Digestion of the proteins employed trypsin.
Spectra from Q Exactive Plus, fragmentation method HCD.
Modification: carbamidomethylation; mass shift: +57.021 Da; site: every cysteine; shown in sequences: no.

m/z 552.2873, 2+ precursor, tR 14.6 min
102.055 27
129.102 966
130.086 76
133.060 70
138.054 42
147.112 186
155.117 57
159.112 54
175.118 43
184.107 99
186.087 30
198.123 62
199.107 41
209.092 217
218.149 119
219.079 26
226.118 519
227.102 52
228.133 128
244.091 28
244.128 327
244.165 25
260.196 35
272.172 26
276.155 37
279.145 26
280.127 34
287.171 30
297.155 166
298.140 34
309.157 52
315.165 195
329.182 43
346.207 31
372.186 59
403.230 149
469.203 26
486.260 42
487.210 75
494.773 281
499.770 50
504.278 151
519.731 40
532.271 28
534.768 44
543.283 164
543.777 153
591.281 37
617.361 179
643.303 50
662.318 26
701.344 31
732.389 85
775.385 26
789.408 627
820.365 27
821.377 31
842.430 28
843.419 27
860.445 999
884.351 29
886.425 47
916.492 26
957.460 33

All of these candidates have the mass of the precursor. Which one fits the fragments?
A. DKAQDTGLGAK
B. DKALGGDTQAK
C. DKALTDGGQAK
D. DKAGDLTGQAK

D (DKAGDLTGQAK). Matched b and y ions: 9 for A, 10 for B, 12 for C and 17 for D.

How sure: confident
Marked peaks:
y1-H2O	129.102
y1-NH3	130.086
y1	147.112
internal-GQ	186.087
y2	218.149
b2-H2O	226.118
b2-NH3	227.102
internal-AGD	244.091
b2	244.128
a3	287.171
b3-H2O	297.155
b3-NH3	298.140
b3	315.165
y3-NH3	329.182
y3	346.207
b4	372.186
y4	403.230
b5-H2O	469.203
b5	487.210
y10++	494.773
y5	504.278
precursor-H2O++	543.283
precursor-NH3++	543.777
y6	617.361
b7	701.344
y7	732.389
y8	789.408
y9-H2O	842.430
y9-NH3	843.419
y9	860.445
b9	886.425
b10	957.460